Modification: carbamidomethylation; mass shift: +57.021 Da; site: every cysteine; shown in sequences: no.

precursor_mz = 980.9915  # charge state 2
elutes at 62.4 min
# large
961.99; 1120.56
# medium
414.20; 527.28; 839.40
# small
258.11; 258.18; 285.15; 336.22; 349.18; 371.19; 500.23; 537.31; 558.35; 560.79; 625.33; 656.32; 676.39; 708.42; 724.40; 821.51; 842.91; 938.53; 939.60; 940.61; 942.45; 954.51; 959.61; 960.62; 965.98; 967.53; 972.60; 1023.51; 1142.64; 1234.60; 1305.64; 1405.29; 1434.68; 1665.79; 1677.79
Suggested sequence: (+43.01)-LQELEANPPSDVYLSSR 90%
Monoisotopic mass: 1959.9538 Da | Mass error: +7.5 ppm | Backbone bonds with an ion: 10 of 16 | Source protein: Lysine-specific histone demethylase 1A (KDM1A, O60341) | Position in protein: 508-524 | Order not fixed by the main ion series: L1-Q2, P9-D11, Y13-L14, S15-R17
Assigned peaks: QE internal (258.11) | b2 (285.15) | y3 (349.18) | QEL internal (371.19) | b3 (414.20) | QELE internal (500.23) | b4 (527.28) | y10²⁺ (560.79) | y5 (625.33) | b5 (656.32) | y6 (724.40) | y9 (1023.51) | y10 (1120.56) | y11 (1234.60) | y12 (1305.64) | y13 (1434.68)

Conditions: The sample was obtained from Homo sapiens. Sample details: strain: BT-474; material: cultured breast cancer cells; extract: full proteome, hydrophilic strong anion exchange fractionation; fraction: 14. The sample was digested using trypsin. Fragmentation: HCD.